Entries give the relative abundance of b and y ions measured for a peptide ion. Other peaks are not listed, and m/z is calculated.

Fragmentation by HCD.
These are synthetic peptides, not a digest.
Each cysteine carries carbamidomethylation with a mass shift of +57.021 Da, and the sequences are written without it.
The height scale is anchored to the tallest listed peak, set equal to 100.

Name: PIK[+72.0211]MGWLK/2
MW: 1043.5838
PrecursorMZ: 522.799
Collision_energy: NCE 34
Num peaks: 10
147.11 100 y1
211.14 17 b2
260.20 28 y2
411.26 33 b3
503.30 20 y4
599.32 14 b5
634.34 38 y5
785.40 12 b6
834.45 75 y6
947.54 31 y7

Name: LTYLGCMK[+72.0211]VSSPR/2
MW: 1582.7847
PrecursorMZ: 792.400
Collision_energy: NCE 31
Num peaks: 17
175.12 100 y1
215.14 30 b2
272.17 58 y2
359.20 17 y3
373.21 5 y6 2+
378.20 20 b3
446.24 52 y4
491.29 6 b4
545.30 45 y5
547.26 5 y9 2+
569.79 4 b9 2+
708.34 4 b6
745.42 16 y6
839.38 4 b7
876.46 27 y7
1093.51 30 y9
1470.71 2 y12

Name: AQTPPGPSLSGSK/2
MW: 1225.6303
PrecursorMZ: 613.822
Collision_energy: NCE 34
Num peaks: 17
147.11 16 y1
200.10 72 b2
234.14 2 y2
291.17 3 y3
301.15 25 b3
338.19 1 y7 2+
378.20 8 y4
415.22 25 y9 2+
463.75 100 y10 2+
491.28 2 y5
514.27 3 y11 2+
675.37 15 y7
732.39 33 y8
829.44 94 y9
849.45 1 b9
1027.54 27 y11
1080.53 3 b12

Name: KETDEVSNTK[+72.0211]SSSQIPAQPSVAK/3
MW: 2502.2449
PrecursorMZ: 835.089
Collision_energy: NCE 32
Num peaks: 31
147.11 22 y1
202.63 3 y4 2+
218.15 8 y2
258.14 8 b2
317.22 3 y3
399.23 32 y8 2+
452.21 2 b8 2+
501.30 44 y5
602.79 7 b10 2+
603.26 10 b5
629.36 2 y6
646.30 10 b11 2+
700.40 4 y7
702.33 27 b6
733.34 7 b13 2+
789.36 1 b7
797.37 1 b14 2+
797.45 100 y8
800.93 7 y15 2+
853.91 7 b15 2+
910.54 5 y9
1004.45 10 b9
1038.59 1 y10
1123.56 1 y21 2+
1125.63 6 y11
1179.08 4 b22 2+
1204.57 10 b10
1212.66 1 y12
1291.60 6 b11
1299.69 13 y13
1593.72 3 b14